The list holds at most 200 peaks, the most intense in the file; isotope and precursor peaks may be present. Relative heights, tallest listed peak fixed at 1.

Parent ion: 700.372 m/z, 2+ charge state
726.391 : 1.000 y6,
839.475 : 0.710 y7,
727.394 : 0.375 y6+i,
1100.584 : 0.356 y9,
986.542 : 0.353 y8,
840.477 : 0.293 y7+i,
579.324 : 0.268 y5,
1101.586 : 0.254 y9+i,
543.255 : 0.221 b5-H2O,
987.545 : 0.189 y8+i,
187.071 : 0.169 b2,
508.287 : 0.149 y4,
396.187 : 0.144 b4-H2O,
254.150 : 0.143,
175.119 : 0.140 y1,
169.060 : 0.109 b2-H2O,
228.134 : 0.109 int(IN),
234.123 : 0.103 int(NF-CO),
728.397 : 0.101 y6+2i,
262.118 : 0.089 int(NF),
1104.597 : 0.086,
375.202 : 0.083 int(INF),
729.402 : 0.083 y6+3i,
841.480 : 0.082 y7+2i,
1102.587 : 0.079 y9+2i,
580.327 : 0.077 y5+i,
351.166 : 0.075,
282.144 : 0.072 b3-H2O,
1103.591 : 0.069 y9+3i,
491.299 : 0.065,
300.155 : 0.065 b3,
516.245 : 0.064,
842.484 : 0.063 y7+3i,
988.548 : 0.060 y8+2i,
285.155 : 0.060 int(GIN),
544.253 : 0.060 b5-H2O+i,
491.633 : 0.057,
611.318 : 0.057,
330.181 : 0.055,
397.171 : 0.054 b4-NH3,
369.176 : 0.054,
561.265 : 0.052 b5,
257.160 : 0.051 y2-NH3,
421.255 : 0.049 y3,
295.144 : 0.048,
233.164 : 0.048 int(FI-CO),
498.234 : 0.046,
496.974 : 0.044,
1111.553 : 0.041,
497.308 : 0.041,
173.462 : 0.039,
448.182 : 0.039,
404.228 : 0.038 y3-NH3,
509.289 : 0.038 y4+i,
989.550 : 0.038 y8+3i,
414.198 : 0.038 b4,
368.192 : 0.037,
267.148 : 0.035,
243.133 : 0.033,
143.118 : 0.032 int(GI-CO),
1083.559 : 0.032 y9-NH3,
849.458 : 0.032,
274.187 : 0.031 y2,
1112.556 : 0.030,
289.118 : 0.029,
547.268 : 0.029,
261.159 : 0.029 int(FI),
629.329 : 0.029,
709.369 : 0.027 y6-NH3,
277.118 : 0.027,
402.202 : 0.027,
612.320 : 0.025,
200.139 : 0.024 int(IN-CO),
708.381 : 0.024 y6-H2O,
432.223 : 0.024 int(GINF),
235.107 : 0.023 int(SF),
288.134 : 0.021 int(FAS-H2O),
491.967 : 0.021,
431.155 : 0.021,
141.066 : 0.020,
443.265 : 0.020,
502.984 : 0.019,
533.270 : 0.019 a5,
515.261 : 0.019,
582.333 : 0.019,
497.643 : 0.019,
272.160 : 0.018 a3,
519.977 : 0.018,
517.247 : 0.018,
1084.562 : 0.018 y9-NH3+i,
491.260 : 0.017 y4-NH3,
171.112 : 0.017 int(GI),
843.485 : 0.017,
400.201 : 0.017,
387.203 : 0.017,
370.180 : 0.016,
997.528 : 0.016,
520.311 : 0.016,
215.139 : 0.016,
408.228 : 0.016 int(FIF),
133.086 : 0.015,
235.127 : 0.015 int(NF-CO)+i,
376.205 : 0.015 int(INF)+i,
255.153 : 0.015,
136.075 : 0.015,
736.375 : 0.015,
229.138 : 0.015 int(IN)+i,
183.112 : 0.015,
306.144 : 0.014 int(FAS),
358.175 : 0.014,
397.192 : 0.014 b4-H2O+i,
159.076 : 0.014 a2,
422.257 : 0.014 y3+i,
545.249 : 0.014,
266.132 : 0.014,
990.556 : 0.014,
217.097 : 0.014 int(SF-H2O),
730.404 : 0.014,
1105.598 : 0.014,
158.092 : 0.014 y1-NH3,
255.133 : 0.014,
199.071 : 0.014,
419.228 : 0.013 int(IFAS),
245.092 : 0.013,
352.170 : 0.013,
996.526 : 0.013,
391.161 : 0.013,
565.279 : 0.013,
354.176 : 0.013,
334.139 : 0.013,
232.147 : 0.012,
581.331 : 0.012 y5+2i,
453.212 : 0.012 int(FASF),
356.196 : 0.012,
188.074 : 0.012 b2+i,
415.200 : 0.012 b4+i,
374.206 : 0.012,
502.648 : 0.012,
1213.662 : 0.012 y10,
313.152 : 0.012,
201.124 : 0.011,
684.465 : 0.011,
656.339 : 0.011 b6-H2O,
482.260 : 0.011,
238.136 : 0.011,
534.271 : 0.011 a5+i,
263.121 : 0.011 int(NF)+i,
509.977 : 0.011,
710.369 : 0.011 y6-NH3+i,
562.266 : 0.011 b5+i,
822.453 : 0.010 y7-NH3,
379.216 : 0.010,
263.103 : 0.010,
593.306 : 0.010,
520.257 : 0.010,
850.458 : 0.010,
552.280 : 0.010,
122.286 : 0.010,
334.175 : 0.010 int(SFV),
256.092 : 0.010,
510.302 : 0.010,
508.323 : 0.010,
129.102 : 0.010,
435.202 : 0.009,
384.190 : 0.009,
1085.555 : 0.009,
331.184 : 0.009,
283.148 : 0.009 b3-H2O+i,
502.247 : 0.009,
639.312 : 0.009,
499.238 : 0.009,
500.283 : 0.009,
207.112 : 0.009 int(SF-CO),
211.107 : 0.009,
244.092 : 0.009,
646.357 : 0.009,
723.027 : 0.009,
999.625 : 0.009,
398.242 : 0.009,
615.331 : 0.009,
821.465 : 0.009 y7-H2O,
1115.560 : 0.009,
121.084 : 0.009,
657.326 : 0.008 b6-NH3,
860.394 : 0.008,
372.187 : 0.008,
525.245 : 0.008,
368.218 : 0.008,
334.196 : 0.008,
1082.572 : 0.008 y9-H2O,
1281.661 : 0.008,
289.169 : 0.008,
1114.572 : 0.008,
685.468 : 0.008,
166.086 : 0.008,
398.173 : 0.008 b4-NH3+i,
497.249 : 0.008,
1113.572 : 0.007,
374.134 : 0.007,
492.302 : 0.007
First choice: EGINFIFASFVR (prob. 99%)
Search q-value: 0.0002 | Measured neutral mass: 1398.729 Da | Order not shown by the fragments: E1-G2

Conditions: Digestion enzyme: trypsin. For these measurements the instrument was Orbitrap Fusion and fragmentation was done by HCD.